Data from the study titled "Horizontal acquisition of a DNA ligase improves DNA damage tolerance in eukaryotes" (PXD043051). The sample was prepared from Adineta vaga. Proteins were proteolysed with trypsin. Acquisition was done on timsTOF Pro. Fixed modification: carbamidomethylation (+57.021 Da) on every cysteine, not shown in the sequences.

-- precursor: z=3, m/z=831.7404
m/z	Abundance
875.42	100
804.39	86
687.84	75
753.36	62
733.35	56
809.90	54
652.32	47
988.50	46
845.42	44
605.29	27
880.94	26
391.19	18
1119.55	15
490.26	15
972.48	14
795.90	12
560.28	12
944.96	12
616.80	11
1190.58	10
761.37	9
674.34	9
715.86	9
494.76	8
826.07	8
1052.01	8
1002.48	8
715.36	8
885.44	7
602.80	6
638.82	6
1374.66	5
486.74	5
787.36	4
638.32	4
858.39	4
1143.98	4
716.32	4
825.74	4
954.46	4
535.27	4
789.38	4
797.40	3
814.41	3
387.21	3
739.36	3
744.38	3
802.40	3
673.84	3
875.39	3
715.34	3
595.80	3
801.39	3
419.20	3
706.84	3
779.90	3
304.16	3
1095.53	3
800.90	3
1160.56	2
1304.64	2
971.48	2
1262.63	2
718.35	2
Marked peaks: y2+ +ER (304.16) | y10+ (1119.55) | y10++ (560.28) | y11+ +A (1190.58) | y11++ (595.80) | y14++ +PYA (761.37) | b7+ (814.41) | b8+ +A (885.44) | b9+ +S (972.48) | b9++ (486.74) | b10++ +P (535.27) | b11++ +Y (616.80) | b12++ +A (652.32) | b13+ +A (1374.66) | b13++ (687.84) | b21++ (1095.53) | b9-H2O+ (954.46) | p-H2O+++ (825.74) | p-NH3+++ (826.07) | ASPY internal (419.20)
Peptide: VKADRDEASPYAAM[+15.9949]LAAQDVAER
Confidence: 0.90
Modifications: oxidation on M14
Elemental formula: C104H169N31O38S
Calculated mass: 2492.1966 Da
Precursor mass error: +1.1 ppm
Intensity explained: 26%
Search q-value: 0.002
Observed mass: 2492.199 Da
Order not shown by the fragments: V1-E7, M14-A21, E22-R23